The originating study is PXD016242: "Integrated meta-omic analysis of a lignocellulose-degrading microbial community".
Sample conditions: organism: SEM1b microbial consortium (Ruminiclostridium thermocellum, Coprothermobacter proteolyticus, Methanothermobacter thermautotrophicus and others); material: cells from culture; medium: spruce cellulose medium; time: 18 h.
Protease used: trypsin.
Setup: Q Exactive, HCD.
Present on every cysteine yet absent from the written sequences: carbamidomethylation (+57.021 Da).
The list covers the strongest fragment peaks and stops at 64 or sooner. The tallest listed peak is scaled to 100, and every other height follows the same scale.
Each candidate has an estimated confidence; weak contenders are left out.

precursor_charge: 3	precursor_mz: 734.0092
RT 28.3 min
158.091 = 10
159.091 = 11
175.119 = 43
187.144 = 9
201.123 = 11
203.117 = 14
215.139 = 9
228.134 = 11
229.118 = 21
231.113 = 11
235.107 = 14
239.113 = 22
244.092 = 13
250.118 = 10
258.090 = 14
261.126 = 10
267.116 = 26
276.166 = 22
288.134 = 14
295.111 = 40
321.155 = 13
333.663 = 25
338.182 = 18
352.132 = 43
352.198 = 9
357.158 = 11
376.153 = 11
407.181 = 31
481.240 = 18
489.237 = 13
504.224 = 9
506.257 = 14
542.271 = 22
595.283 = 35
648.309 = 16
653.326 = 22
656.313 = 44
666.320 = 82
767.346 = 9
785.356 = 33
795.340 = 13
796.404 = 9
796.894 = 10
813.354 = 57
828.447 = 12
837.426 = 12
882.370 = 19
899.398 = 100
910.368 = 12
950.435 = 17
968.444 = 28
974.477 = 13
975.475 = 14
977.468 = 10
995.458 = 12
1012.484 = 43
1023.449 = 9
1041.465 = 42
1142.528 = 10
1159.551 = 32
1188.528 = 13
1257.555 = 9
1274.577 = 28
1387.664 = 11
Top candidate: HTIENAM[Oxidation]IDFLNENGFYR (prob. 0.99)
Calculated monoisotopic mass: 2199.0055 Da | Precursor mass error: +0.1 ppm | Share of listed intensity explained: 69% | Cleavages seen: 15 of 17 | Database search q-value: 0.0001 | From protein: Asparagine--tRNA ligase (asnS, B5Y849) | Organism: Coprothermobacter proteolyticus | Precursor neutral mass: 2199.006 Da
Ions assigned: 899.398 y7, 666.320 b6, 813.354 b7, 656.313 y5, 175.119 y1, 1012.484 y8, 1041.465 b9, 595.283 b5, 785.356 y6, 1159.551 y9, 407.181 b7++, 1274.577 y10, 333.663 b6++, 239.113 b2, 542.271 y4, 229.118 int. ID, 882.370 y7-NH3, 338.182 y2, 481.240 b4, 648.309 b6-H2O, 1188.528 b10, 795.340 b7-H2O, 244.092 int. EN, 321.155 y2-NH3, 995.458 y8-NH3, 376.153 int. M[Oxidation]ID, 1387.664 y11, 228.134 int. LN, 201.123 int. ID-CO, 261.126 int. M[Oxidation]I, 1142.528 y9-NH3, 977.468 b9-CH4SO, 158.091 y1-NH3, 1023.449 b9-H2O, 187.144 int. TI-CO, 767.346 y6-H2O, 215.139 int. TI, 1257.555 y10-NH3, 352.198 b3